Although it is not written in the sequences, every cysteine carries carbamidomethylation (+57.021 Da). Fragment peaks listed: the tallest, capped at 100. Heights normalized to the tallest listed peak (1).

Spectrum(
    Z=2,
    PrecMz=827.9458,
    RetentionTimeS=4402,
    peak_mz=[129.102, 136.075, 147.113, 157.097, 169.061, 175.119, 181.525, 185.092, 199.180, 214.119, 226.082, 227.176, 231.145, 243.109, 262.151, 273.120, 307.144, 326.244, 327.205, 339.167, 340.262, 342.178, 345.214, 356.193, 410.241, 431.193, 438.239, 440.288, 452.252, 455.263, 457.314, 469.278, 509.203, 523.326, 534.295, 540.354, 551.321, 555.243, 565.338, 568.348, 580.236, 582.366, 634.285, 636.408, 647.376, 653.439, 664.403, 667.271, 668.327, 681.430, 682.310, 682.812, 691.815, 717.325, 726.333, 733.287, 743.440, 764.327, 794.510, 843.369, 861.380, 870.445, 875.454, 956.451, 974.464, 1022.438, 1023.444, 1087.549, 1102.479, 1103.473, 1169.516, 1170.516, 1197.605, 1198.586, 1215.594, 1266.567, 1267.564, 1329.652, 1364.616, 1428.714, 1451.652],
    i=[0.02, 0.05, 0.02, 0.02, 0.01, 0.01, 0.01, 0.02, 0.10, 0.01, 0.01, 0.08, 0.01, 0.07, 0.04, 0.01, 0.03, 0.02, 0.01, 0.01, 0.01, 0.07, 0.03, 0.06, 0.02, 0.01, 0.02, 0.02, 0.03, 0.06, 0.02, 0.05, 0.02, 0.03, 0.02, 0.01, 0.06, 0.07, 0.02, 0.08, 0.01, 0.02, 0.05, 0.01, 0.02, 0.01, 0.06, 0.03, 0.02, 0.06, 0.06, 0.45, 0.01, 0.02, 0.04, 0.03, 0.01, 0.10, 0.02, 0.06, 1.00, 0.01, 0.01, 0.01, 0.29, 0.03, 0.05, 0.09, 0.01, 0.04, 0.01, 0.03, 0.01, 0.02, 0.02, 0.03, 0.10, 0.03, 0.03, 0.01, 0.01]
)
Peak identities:
- 147.113: y1 +K
- 307.144: y2 +C
- 509.203: y4 +SD
- 580.236: y5 +A
- 667.271: y6 +S
- 764.327: y7 +P
- 861.380: y8 +P
- 431.193: y8++
- 974.464: y9 +L
- 1087.549: y10 +I
- 1215.594: y11 +Q
- 1329.652: y12 +N
- 1428.714: y13 +V
- 227.176: b2 +LI
- 326.244: b3 +V
- 440.288: b4 +N
- 568.348: b5 +Q
- 681.430: b6 +I
- 794.510: b7 +L
- 129.102: y1-H2O
- 843.369: y8-H2O
- 956.451: y9-H2O
- 1197.605: y11-H2O
- 1198.586: y11-NH3
- 551.321: b5-NH3
- 664.403: b6-NH3
- 199.180: a2
- 540.354: a5
- 653.439: a6
- 157.097: internal-PS-CO
- 185.092: internal-PS
- 214.119: internal-VN
- 243.109: internal-NQ
- 327.205: internal-IVN
- 342.178: internal-VNQ
- 356.193: internal-NQI
- 455.263: internal-IVNQ
- 469.278: internal-NQIL
- 555.243: internal-PPSASD
Sequence: LIVNQILPPSASDCK
ID confidence: 0.99
Modifications: only the fixed ones | Calculated mass: 1653.8760 Da | Precursor mass error: +0.6 ppm | Matched intensity: 65% | Bonds covered: 12 of 14 | Source protein: ArsA/GET3 Anion-transporting ATPase-like domain-containing protein (KIW84_064933, A0A9D4WDL9) | Location: 341-355 | Taxon: Pisum sativum | Order not shown by the fragments: S12-D13

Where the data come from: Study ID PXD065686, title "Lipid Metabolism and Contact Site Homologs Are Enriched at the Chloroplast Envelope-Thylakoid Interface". Species sampled: Lathyrus oleraceus. The proteins had been digested by trypsin. Instrument | Orbitrap Eclipse.